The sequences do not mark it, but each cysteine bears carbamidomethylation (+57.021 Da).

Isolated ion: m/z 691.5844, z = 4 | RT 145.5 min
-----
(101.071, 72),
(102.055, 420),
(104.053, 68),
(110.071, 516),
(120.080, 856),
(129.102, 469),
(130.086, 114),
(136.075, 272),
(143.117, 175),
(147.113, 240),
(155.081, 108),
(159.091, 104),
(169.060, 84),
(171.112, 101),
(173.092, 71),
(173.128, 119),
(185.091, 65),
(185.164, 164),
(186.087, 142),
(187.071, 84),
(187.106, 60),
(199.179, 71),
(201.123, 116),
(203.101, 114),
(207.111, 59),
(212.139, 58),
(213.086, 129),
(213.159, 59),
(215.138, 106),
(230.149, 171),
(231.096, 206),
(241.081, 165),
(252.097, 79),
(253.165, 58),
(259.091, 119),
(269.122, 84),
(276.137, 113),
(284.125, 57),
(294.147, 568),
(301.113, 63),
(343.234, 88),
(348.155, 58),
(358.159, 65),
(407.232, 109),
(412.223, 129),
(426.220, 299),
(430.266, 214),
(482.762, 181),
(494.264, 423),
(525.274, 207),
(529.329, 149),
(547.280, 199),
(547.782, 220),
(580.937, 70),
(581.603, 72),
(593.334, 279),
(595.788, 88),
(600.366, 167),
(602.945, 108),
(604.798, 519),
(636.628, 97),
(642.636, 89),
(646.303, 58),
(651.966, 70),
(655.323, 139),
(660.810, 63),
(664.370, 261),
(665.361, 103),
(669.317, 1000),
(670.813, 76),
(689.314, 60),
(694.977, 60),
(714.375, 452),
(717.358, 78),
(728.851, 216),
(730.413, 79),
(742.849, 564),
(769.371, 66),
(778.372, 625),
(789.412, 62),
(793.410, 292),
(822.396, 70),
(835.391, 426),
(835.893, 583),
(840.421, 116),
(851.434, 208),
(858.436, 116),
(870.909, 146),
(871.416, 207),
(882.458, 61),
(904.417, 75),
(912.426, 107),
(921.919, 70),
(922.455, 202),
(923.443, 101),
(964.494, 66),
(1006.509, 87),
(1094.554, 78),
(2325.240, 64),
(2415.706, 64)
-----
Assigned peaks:
669.317 b11 2+
120.080 imm. F
778.372 b13 2+
835.893 b14 2+ isotope
294.147 y2
742.849 b12 2+
604.798 b10 2+
110.071 imm. H
129.102 y1-H2O
714.375 b6
835.391 b14 2+
494.264 y4
102.055 imm. E
426.220 b7 2+
793.410 y7
593.334 y5
664.370 y6
147.113 y1
547.782 b9 2+ isotope
430.266 y4-CH4SO
851.434 b7
871.416 b15 2+ isotope
231.096 int. TE
922.455 y8
547.280 b9 2+
482.762 b8 2+
143.117 int. AV-CO
230.149 y2-CH4SO
600.366 y6-CH4SO
241.081 int. EE-H2O
529.329 y5-CH4SO
870.909 b15 2+
186.087 int. AN
213.086 int. TE-H2O
173.128 int. SI-CO
259.091 int. EE
201.123 int. SI
203.101 int. TE-CO
130.086 y1-NH3
276.137 y2-H2O
407.232 y3
155.081 int. AT-H2O
912.426 b16-H2O 2+
171.112 int. AV
343.234 y3-CH4SO
595.788 b10-H2O 2+
173.092 int. AT
580.937 b15 3+
104.053 imm. M
769.371 b13-H2O 2+
358.159 int. ELD
660.810 b11-NH3 2+
187.106 int. VS
253.165 b2-NH3
348.155 int. EFA
Proposed sequence: LRSELDHLEDEFANATEEAVSIM(+15.99)K (secure)
PTMs: oxidation on M23
Molecular formula: C117H187N31O44S
Monoisotopic mass: 2762.3069 Da
Matched intensity: 77%

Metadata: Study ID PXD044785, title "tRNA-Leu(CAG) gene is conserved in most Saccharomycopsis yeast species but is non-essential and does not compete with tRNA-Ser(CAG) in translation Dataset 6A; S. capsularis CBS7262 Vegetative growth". The sample material stems from Saccharomycopsis capsularis. Recorded for this sample: strain: CBS7262; material: cells; time: vegetative growth, 3 days; medium: YPD agar. The sample was digested using trypsin. How were the spectra acquired? On Q Exactive, using HCD.